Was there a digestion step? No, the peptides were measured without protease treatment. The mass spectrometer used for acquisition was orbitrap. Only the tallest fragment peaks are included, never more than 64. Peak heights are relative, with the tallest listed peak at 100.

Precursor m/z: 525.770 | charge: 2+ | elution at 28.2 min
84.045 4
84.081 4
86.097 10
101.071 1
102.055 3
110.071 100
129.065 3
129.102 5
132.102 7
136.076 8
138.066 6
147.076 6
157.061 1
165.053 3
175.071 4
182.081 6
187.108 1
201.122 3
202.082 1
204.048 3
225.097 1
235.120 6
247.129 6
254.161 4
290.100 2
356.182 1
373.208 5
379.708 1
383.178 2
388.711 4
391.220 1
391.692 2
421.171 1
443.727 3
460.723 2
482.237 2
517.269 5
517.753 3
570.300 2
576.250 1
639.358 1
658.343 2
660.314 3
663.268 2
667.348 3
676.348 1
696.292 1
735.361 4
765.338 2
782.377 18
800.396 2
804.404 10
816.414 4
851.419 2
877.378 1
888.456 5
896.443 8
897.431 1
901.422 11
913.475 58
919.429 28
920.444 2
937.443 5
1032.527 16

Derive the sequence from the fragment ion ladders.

Precursor m/z = 525.770, charge = 2+, neutral mass = 1049.525 Da.

From the C-terminus, the y series, with water plus one proton (19.018) as its origin:
y1 132.102: +113.084 = L/I
y2 247.129: +115.027 = D
y(n) 660.314: +413.185 = an unread stretch
y(n) 816.414: +156.100 = R
y(n) 913.475: +97.061 = P
The gap from the last y ion to the whole peptide (MH+) is 137.06, which corresponds to H

Here is the b series, read from the N-terminus and starting from a proton (1.007):
b2 235.120: +234.113 = a gap, perhaps A + Y, or F + S, or H + P
b3 391.220: +156.100 = R
b(n) 676.348: +285.128 = a gap, perhaps E + R, or V + W
b(n) 804.404: +128.056 = Q
b(n) 919.429: +115.025 = D
Interval from the last b ion to the full peptide (MH+ less H2O): 113.09 = L/I

So far the sequence reads HPR(285.128 Da)QDL, with masses in place of the unread parts. I and L are not distinguished.

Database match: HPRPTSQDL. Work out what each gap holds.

285.128: PTS, 285.132 by calculation
The peptide's calculated mass is 1049.525 Da.

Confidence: firm
Peak identities: 132.102 y1, 247.129 y2, 660.314 y6, 816.414 y7, 913.475 y8, 235.120 b2, 391.220 b3, 676.348 b6, 804.404 b7, 919.429 b8, 896.443 y8-NH3, 373.208 b3-H2O, 658.343 b6-H2O, 901.422 b8-H2O, 254.161 internal-PR, 667.348 internal-PRPTSQ, 84.045 imm(Q-NH3), 86.097 imm(L/I), 101.071 imm(Q), 110.071 imm(H)